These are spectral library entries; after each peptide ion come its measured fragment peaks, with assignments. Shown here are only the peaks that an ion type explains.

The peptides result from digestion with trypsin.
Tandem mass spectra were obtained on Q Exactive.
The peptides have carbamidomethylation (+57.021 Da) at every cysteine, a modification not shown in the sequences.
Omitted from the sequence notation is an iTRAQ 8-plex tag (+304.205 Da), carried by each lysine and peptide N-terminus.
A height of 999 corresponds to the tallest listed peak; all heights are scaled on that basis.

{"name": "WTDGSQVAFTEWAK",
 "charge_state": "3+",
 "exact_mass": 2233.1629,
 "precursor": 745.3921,
 "mz": [101.071, 102.055, 159.092, 253.165, 305.210, 451.315, 491.292, 522.353, 592.334, 707.360, 708.434, 764.387, 833.407, 837.470, 851.409, 938.529, 961.467, 979.471, 1078.538, 1149.586],
 "int": [243, 68, 526, 47, 222, 999, 296, 533, 57, 151, 388, 78, 144, 71, 81, 94, 52, 786, 201, 247],
 "assignment": ["Q immonium", "E immonium", "W immonium", "y_2-NH3(2+)", "intact tag", "y_1", "b_1", "y_2", "b_2", "b_3", "y_3", "b_4", "b_5-H2O", "y_4", "b_5", "y_5", "b_6-H2O", "b_6", "b_7", "b_8"]}
Estimated probability: 0.99